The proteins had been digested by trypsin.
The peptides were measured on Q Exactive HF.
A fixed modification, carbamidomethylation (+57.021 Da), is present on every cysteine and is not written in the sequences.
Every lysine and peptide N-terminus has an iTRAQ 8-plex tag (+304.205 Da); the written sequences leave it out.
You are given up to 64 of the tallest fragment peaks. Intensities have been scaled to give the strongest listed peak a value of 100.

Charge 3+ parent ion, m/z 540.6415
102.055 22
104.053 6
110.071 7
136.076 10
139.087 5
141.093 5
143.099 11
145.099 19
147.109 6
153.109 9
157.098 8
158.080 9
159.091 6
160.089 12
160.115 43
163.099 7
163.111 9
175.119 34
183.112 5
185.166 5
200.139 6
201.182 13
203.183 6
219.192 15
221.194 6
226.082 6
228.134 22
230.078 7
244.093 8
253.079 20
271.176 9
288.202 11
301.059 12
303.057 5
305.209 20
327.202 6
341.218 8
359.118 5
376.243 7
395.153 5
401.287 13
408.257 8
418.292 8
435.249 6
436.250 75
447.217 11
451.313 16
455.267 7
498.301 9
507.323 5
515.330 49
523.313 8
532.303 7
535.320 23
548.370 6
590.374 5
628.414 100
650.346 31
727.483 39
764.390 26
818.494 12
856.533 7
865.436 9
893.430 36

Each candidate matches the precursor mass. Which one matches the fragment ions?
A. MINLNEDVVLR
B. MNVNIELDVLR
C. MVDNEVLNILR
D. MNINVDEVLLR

Best fit: C

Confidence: 0.99
Fragment annotation: 175.119: y1 | 288.202: y2 | 401.287: y3 | 515.330: y4 | 628.414: y5 | 727.483: y6 | 856.533: y7 | 436.250: b1 | 535.320: b2 | 650.346: b3 | 764.390: b4 | 893.430: b5 | 271.176: y2-NH3 | 498.301: y4-NH3 | 408.257: a1 | 507.323: a2 | 865.436: a5 | 200.139: LN-CO internal | 226.082: NE-H2O internal | 228.134: LN internal | 230.078: DN internal | 244.093: NE internal | 327.202: VLN internal | 341.218: LNI internal | 359.118: DNE internal | 102.055: imm E | 104.053: imm M